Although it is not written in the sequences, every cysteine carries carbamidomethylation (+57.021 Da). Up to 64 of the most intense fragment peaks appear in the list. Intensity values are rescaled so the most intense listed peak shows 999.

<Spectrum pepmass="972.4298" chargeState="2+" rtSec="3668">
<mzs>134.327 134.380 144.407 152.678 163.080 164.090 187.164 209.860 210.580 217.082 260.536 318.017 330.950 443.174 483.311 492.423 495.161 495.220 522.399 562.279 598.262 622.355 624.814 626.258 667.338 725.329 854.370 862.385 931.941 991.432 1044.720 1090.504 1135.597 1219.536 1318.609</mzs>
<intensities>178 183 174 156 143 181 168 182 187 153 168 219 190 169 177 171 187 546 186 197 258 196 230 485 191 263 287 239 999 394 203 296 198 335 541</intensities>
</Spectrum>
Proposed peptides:
1. DELHMVEVEGQDTEGQK: 90%
Modifications: none
Chemical formula: C79H126N22O33S
Theoretical neutral mass: 1942.8578 Da
Mass error: -6.6 ppm
Matched intensity: 44%
Cleavages seen: 7 of 16
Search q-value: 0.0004
Source protein: Nucleophosmin 1a (npm1a, A0A671TUQ4)
Protein positions: 52-68
Taxon: Sparus aurata
Observed mass: 1942.845 Da
Explained peaks:
  217.082 a2
  495.220 b4
  562.279 y5
  598.262 a5
  626.258 b5
  725.329 b6
  854.370 b7
  862.385 y8
  991.432 y9
  1090.504 y10
  1219.536 y11
  1318.609 y12

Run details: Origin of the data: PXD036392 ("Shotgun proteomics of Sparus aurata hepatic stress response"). Sampled organism(s): Sparus aurata. Experimental condition: material: liver; trial: overcrowding; time: 54 days. The digestion used trypsin. Acquisition was done on Q Exactive.